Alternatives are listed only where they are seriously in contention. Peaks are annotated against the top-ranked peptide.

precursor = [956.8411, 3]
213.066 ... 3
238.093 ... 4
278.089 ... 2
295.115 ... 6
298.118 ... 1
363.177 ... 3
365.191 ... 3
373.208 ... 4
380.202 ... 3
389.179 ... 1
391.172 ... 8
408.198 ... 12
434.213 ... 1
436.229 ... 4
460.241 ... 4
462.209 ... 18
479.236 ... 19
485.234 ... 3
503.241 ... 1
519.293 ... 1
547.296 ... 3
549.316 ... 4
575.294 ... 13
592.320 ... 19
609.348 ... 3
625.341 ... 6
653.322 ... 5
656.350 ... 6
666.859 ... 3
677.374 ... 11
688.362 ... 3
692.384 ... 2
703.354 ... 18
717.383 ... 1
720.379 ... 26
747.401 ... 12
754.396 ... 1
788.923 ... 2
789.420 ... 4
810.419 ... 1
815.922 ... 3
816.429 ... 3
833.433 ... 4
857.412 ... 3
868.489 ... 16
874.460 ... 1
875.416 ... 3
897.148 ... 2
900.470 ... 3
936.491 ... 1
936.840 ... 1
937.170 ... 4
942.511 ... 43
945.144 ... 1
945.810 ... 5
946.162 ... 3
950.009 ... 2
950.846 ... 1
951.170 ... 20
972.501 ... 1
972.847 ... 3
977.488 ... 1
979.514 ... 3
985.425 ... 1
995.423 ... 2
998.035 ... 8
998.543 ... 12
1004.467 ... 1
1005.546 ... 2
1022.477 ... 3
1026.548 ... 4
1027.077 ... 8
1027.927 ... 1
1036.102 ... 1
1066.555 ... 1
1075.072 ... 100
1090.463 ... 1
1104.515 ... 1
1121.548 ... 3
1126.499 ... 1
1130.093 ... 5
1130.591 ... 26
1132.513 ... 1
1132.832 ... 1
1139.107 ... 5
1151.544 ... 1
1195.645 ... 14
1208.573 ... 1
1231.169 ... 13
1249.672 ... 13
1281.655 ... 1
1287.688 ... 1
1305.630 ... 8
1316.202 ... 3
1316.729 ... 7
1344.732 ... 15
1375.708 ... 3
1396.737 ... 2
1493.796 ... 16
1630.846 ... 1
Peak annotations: 868.489 = y8+, 1005.546 = y9+ +H, 1249.672 = y11+ +PF, 625.341 = y11++, 1396.737 = y12+ +F, 1493.796 = y13+ +P, 747.401 = y13++, 1630.846 = y14+ +H, 815.922 = y14++, 998.035 = y18++, 1026.548 = y19++ +G, 1075.072 = y20++ +P, 1139.107 = y21++ +Q, 1195.645 = y22++ +L, 1231.169 = y23++ +A, 1287.688 = y24++ +L, 1316.202 = y25++ +G, 1344.732 = y26++ +G, 238.093 = b2+ +[+43.0058]-HG, 295.115 = b3+ +G, 408.198 = b4+ +L, 479.236 = b5+ +A, 592.320 = b6+ +L, 720.379 = b7+ +Q, 874.460 = b9+ +PG, 1375.708 = b14+, 688.362 = b14++, 810.419 = b16++ +PF, 754.396 = y7-NH3+, 1066.555 = y20-NH3++, 1130.093 = y21-H2O++, 1130.591 = y21-NH3++, 703.354 = b7-NH3+, 857.412 = b9-NH3+, 380.202 = a4+, 692.384 = a7+, 950.846 = p-H2O+++, 951.170 = p-NH3+++, 519.293 = int PGPPGL, 816.429 = y14++ M+1, 998.543 = y18++ M+1
Ranking:
#1 [+43.0058]-HGGLALQPGPPGLHPFPFHPSLGPLER - confident
Chemical formula: C134H198N38O33
Calculated mass: 2867.4984 Da
Mass error: +1.1 ppm
Intensity explained: 64%
Residues the ladder does not order: P10-L13, P17-F18, P20-R27

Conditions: The analysed material came from Homo sapiens. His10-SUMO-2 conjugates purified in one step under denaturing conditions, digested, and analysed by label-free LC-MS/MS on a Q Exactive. Recorded for this sample: strain: U2OS; extract: His10-SUMO-2 conjugate purification (denaturing). Enzyme used for proteolysis: trypsin. Peptide fragmentation: HCD.